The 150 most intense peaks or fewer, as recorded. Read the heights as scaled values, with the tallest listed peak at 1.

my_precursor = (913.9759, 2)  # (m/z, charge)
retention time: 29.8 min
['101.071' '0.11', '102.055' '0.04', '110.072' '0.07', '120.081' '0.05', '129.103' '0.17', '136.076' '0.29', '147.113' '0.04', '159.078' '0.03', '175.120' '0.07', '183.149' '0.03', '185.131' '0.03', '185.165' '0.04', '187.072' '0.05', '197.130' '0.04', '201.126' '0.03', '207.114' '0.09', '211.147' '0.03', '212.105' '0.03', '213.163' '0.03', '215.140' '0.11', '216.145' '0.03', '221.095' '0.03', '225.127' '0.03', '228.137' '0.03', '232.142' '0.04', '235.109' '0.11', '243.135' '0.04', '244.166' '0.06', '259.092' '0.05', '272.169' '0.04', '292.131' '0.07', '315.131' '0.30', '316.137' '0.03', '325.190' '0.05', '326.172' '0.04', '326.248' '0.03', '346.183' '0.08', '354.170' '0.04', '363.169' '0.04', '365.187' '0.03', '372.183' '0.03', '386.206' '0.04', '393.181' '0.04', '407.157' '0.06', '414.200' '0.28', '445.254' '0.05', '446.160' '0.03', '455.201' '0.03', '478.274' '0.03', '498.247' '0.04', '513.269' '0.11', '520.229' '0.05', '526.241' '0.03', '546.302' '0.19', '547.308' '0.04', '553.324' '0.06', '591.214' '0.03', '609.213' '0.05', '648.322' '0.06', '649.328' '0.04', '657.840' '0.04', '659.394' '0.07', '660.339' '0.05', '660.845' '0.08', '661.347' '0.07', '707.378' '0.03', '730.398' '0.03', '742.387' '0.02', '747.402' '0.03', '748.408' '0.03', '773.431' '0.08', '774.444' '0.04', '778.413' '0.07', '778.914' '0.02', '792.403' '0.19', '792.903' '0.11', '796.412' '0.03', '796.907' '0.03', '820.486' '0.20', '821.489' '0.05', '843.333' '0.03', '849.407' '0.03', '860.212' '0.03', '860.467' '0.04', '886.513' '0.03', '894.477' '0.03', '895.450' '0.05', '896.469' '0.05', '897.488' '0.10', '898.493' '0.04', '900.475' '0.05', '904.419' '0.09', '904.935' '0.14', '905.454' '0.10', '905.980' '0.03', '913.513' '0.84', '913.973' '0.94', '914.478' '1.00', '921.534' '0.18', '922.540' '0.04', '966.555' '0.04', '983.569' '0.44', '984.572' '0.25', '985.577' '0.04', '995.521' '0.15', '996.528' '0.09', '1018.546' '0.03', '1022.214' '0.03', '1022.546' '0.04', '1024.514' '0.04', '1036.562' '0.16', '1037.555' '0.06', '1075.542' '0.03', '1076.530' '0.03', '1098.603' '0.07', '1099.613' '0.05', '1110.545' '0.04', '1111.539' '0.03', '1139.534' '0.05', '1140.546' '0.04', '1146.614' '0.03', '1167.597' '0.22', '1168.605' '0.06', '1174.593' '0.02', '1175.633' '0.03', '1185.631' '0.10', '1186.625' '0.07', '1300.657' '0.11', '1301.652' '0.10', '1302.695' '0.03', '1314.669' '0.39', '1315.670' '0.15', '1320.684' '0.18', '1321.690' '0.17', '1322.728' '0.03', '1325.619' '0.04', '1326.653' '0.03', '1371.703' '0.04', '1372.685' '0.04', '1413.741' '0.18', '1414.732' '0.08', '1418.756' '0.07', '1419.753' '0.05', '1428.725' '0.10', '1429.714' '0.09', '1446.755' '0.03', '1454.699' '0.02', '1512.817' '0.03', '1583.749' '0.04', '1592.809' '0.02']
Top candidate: DAQVVFMDTPGIHQLR (99%)
Modified residues: none | Formula: C80H127N23O24S | Monoisotopic mass: 1825.9145 Da | Precursor error: +12.4 ppm | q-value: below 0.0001 | Protein match: GTPase Era (era, Q72G11) | Measured neutral mass: 1825.937 Da | Order taken from the database: D1-A2, P10-I12, H13-L15
Peak labels: imm(Q) (101.071) | imm(H) (110.072) | imm(F) (120.081) | a2 (159.078) | y1 (175.120) | b2 (187.072) | b3 (315.131) | b3 M+1 (316.137) | a4 (386.206) | b4 (414.200) | b5 (513.269) | y4 (553.324) | y11 2+ (657.840) | b6 (660.339) | y12 2+ (707.378) | y7 (820.486) | y7 M+1 (821.489) | precursor-NH3 2+ (905.454) | precursor 2+ (913.973) | precursor 2+ M+1 (914.478) | y8 (921.534) | y8 M+1 (922.540) | y9-H2O (1018.546) | y9 (1036.562) | y10 (1167.597) | y10 M+1 (1168.605) | y11 (1314.669) | y11 M+1 (1315.670) | y12 (1413.741) | y12 M+1 (1414.732) | y13 (1512.817)

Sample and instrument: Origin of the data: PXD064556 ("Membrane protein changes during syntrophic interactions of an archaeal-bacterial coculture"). Species in the dataset: Nitratidesulfovibrio vulgaris str. Hildenborough and Methanococcus maripaludis S2. Experimental condition: material: whole cells; medium: CCMA medium, anaerobic, 37 °C; time: stationary phase. The proteins had been digested by trypsin. Setup: Orbitrap Exploris 480, HCD.